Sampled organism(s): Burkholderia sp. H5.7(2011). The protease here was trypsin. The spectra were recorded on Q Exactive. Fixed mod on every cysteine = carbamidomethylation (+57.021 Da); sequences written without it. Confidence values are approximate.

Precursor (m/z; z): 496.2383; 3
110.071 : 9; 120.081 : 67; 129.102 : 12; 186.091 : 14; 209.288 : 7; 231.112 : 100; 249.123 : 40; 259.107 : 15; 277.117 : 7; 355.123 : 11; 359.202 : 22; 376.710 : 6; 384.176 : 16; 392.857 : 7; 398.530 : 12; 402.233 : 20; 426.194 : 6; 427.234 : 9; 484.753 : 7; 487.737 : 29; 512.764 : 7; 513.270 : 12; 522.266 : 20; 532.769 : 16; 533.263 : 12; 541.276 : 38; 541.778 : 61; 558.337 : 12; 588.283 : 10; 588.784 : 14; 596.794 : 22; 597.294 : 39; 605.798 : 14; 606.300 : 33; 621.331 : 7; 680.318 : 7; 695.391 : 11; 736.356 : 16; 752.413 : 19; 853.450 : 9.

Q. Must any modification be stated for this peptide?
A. Nope.

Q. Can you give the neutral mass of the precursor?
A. First m/z − 1.00728, then × 3: 1485.693 Da.

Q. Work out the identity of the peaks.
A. y4 (402.233), y5 (558.337), y6 (695.391), y7 (752.413), y7^2 (376.710), y8^2 (427.234), y10^2 (512.764), y11^2 (541.276), y12^2 (605.798), b2 (277.117), y1-H2O (129.102), y12-H2O^2 (596.794), b2-H2O (259.107), a2 (249.123), immonium H (110.071), immonium F (120.081)

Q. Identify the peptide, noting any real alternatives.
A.
1. EFEGGNTGHRPGTK (prob. 0.99)

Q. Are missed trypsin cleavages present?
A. No missed cleavages.

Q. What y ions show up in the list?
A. y4, y5, y6, y7, y8, y10, y11 and y12.

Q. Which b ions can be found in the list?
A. b2.

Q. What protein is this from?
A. Glutamine synthetase (glnA, A0AA89CCD6, Burkholderia cepacia), residues 166 to 179; the same sequence is also encoded elsewhere (other genes: 2).